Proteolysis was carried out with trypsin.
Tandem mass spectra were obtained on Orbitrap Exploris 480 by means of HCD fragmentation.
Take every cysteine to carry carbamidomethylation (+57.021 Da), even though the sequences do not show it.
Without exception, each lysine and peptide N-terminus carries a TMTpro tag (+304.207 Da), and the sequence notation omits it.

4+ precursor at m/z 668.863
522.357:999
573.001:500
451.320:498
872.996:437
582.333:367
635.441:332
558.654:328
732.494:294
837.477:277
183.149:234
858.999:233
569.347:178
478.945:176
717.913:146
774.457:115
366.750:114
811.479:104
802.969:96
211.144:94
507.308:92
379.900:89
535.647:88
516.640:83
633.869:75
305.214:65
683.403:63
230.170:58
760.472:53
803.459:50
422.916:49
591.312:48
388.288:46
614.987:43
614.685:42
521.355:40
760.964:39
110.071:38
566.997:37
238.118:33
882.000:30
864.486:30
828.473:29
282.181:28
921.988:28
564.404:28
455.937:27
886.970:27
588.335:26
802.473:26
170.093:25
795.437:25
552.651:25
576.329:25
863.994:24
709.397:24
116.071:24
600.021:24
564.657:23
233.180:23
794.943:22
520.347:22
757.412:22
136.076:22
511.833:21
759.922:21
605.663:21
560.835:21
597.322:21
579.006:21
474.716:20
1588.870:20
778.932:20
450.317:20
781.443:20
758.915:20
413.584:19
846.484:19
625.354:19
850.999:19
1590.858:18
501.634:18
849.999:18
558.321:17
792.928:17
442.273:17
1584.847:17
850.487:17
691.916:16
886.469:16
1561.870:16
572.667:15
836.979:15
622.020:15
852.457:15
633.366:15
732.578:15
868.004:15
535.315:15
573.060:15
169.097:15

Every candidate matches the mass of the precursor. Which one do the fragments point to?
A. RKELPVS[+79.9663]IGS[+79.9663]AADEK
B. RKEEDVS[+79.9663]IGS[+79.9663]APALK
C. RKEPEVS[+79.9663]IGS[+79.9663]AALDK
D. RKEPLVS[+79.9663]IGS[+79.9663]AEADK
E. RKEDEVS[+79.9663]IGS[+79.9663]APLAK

Which one? E, RKEDEVS[+79.9663]IGS[+79.9663]APLAK. For the b and y ions, the match counts are 3 for A, 10 for B, 2 for C, 3 for D and 12 for E.

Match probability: 0.99
Marked peaks:
522.357 → y2
451.320 → y1
635.441 → y3
732.494 → y4
183.149 → int(PL-CO)
569.347 → b4++
717.913 → b7-H3PO4++
774.457 → b8-H3PO4++
366.750 → y4++
802.969 → b9-H3PO4++
211.144 → int(PL)
379.900 → b4+++
633.869 → b5++
305.214 → cleaved tag
683.403 → b6++
422.916 → b5+++
282.181 → int(APL)
921.988 → b11-H3PO4++
455.937 → b6+++
886.970 → b10-H3PO4++ isotope
511.833 → b3++
560.835 → b4-NH3++
625.354 → b5-NH3++
886.469 → b10-H3PO4++
169.097 → int(AP)